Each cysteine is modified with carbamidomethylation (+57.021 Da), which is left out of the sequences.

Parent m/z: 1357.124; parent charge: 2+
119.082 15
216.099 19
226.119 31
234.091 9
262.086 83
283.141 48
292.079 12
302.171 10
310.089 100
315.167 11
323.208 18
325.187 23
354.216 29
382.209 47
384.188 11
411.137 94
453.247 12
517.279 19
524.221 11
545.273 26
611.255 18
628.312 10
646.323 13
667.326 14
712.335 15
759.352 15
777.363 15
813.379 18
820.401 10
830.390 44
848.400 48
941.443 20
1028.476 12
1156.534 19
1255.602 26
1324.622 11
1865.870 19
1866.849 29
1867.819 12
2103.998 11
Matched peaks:
310.089  y2
411.137  y3
524.221  y4
611.255  y5
283.141  b3
382.209  b4
545.273  b5
646.323  b6
777.363  b7
848.400  b8
292.079  y2-H2O
628.312  b6-H2O
759.352  b7-H2O
830.390  b8-H2O
354.216  a4
517.279  a5
820.401  a8
216.099  int(QS)
226.119  int(PQ)
234.091  int(TC-CO)
262.086  int(TC)
302.171  int(SIT)
315.167  int(SQV)
323.208  int(PPK)
325.187  int(PQV)
712.335  int(PPKEEM)
Proposed peptide: GPQVYTMAPPKEEMTQSQVSITCM (0.90)
Modified residues: only the fixed ones | Monoisotopic mass: 2712.2267 Da | Share of listed intensity explained: 77% | Bond coverage: 10 of 23 | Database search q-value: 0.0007

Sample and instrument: The sample was prepared from Homo sapiens. Enzymatic digestion was performed using trypsin. The instrument in this experiment was Q Exactive; ions were fragmented by HCD.